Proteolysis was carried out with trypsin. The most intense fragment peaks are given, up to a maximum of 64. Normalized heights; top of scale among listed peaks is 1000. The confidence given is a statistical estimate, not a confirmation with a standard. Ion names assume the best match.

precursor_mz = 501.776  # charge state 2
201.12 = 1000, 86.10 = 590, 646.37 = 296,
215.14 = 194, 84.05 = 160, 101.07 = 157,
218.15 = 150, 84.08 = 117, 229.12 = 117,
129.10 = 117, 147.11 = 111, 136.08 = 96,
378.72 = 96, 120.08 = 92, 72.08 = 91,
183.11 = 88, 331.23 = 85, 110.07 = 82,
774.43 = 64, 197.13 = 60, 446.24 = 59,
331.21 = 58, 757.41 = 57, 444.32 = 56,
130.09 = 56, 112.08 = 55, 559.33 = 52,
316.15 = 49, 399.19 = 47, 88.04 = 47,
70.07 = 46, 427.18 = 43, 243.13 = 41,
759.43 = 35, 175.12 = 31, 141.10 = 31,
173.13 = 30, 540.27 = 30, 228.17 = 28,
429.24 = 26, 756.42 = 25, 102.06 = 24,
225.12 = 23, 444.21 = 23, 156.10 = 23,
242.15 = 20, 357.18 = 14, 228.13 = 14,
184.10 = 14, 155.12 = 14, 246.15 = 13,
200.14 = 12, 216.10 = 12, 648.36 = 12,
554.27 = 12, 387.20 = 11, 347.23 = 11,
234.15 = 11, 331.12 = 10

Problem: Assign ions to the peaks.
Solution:
  147.11 y1 +K
  218.15 y2 +A
  331.23 y3 +L
  444.32 y4 +I
  646.37 y6 +SD
  774.43 y7 +Q
  229.12 b2 +DL
  357.18 b3 +Q
  444.21 b4 +S
  129.10 y1-H2O
  130.09 y1-NH3
  200.14 y2-H2O
  756.42 y7-H2O
  757.41 y7-NH3
  378.72 y7-H2O²⁺
  427.18 b4-NH3
  88.04 a1
  201.12 a2
  216.10 int. QS
  242.15 int. LQ
  316.15 int. SDI
  331.12 int. QSD
  429.24 int. SDIL
  84.05 immonium Q-NH3
  84.08 immonium K-NH3
  86.10 immonium L/I
  101.07 immonium Q

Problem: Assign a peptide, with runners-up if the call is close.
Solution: DLQSDILAK
P(correct): 0.99
Competing matches: n/a

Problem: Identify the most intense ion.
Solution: The ion at m/z 201.12 is a2, corresponding to the first 2 residues (DL), charge 1+, minus CO.